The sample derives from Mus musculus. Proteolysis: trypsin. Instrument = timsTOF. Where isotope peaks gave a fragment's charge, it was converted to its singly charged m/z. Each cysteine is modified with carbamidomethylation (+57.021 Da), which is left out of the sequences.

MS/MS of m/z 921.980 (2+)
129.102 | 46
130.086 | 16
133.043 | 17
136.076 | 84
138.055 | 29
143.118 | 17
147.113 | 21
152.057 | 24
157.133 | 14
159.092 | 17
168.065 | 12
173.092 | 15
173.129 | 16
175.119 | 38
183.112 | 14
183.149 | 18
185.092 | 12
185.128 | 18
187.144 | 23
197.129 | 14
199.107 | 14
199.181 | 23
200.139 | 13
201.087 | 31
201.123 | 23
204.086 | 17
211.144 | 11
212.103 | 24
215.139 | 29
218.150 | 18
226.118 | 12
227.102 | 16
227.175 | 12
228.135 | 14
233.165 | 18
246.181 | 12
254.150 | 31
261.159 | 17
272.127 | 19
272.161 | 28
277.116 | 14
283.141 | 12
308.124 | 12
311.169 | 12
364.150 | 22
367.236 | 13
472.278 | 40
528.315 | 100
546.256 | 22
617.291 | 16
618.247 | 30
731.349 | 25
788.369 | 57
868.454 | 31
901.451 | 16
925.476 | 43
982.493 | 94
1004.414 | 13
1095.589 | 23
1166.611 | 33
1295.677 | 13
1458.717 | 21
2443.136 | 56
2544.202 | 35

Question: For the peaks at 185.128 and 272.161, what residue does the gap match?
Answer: The observed gap, 87.033, agrees with the residue mass of serine (S), 87.032.

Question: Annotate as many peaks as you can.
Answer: 528.315 -> y(5), 982.493 -> y(10), 136.076 -> immonium Y, 129.102 -> y(1)-H2O, 925.476 -> y(9), 1166.611 -> y(12), 868.454 -> y(8), 254.150 -> b(3)-H2O, 272.161 -> b(3), 212.103 -> internal GGP, 1095.589 -> y(11), 201.123 -> y(2)-NH3, 364.150 -> internal YEA, 147.113 -> y(1), 1458.717 -> y(14), 218.150 -> y(2), 185.128 -> b(2), 130.086 -> y(1)-NH3, 228.135 -> internal LGG, 157.133 -> a(2), 200.139 -> y(2)-H2O, 367.236 -> b(4)-H2O, 311.169 -> internal PNV, 283.141 -> internal GPQ

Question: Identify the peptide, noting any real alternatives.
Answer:
1. ALSIYEALGGPQDPNVAK (very strong)

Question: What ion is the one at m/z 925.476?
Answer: mz=925.476; ion=y(9); description=the last 9 residues (GPQDPNVAK), charge 1+